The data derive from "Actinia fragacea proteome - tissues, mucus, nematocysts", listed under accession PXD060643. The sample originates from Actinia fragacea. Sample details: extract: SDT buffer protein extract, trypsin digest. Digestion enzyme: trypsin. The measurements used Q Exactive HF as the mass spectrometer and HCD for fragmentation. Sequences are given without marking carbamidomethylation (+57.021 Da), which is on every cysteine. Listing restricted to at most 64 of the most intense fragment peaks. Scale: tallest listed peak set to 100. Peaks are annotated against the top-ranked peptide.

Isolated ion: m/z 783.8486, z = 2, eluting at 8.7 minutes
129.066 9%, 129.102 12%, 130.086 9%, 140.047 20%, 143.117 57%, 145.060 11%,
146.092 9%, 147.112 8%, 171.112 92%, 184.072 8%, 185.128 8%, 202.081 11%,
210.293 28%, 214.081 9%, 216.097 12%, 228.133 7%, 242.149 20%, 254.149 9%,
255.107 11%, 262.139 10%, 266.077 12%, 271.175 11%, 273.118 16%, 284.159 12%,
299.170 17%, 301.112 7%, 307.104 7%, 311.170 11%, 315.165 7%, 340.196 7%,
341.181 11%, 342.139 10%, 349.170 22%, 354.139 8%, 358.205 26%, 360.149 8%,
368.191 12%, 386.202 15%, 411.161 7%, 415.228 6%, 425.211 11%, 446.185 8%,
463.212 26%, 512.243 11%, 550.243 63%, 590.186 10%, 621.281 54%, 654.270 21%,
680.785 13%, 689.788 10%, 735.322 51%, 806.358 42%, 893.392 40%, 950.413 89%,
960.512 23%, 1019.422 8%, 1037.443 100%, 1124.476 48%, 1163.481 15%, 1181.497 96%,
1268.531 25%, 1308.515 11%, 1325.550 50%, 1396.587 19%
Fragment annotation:
147.11	y1+
262.14	y2+
349.17	y3+
463.21	y4+
550.24	y5+
621.28	y6+
735.32	y7+
806.36	y8+
893.39	y9+
950.41	y10+
1037.44	y11+
1124.48	y12+
1181.50	y13+
1268.53	y14+
1325.55	y15+
1396.59	y16+
171.11	b2+
242.15	b3+
299.17	b4+
386.20	b5+
129.10	y1-H2O+
130.09	y1-NH3+
446.19	y4-NH3+
1163.48	y13-H2O+
1308.52	y15-NH3+
654.27	y15-H2O++
689.79	y16-H2O++
368.19	b5-H2O+
425.21	b6-H2O+
512.24	b7-H2O+
143.12	a2+
271.18	a4+
358.21	a5+
129.07	internal AG
145.06	internal GS
184.07	internal SN-H2O
185.13	internal LA
202.08	internal SN
216.10	internal AGS
255.11	internal SAN-H2O
273.12	internal SAN
360.15	internal ASNS
Sequence: GLAGSGSSGSANASNSDK
P(correct): 99%
Modifications: none
Precursor error: -5.8 ppm
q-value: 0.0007
From protein: Transcriptional repressor protein YY1-like isoform X1 (LOC116300597, A0A6P8IF63)
Protein positions: 93-110
Order not shown by the fragments: G1-L2